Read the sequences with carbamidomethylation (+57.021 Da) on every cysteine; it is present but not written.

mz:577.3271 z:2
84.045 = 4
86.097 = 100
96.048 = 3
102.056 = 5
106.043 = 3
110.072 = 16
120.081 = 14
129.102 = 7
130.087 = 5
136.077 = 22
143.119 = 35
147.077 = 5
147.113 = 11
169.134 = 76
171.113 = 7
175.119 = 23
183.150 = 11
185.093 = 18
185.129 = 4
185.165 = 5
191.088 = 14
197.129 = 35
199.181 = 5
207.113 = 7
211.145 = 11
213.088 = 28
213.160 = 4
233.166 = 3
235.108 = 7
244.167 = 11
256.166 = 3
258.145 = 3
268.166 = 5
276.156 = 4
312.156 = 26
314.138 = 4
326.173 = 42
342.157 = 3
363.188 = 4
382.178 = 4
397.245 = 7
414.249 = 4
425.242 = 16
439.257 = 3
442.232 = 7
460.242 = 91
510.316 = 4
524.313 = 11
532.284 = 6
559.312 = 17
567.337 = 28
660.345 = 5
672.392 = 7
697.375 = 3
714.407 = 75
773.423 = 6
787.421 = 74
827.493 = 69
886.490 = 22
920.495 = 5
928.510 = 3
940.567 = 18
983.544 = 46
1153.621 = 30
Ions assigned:
* 147.113 = y(1)
* 276.156 = y(2)
* 363.188 = y(3)
* 460.242 = y(4)
* 559.312 = y(5)
* 672.392 = y(6)
* 787.421 = y(7)
* 886.490 = y(8)
* 983.544 = y(9)
* 171.113 = b(2)
* 268.166 = b(3)
* 129.102 = y(1)-H2O
* 130.087 = y(1)-NH3
* 258.145 = y(2)-H2O
* 442.232 = y(4)-H2O
* 143.119 = a(2)
* 312.156 = internal PVD
* 314.138 = internal PSE
* 397.245 = internal IVPS
* 425.242 = internal IPVD
* 524.313 = internal PVDIV
* 84.045 = immonium E-H2O
* 86.097 = immonium L/I
* 102.056 = immonium E
Peptide candidates:
1) GIPVDIVPSEK 99%
Order taken from the database: G1-I2

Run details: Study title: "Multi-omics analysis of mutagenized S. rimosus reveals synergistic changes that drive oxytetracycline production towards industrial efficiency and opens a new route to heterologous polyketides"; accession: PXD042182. Taxon: Streptomyces rimosus subsp. rimosus. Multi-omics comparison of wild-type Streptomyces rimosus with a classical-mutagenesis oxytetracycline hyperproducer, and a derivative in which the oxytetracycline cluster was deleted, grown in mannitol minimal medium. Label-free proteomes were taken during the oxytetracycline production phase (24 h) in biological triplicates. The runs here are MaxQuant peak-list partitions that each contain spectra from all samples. Sample conditions: material: cells. Protein digestion was performed with trypsin. The measurements were made on Q Exactive HF. Fragments with a clear isotope pattern were recalculated as singly charged ions.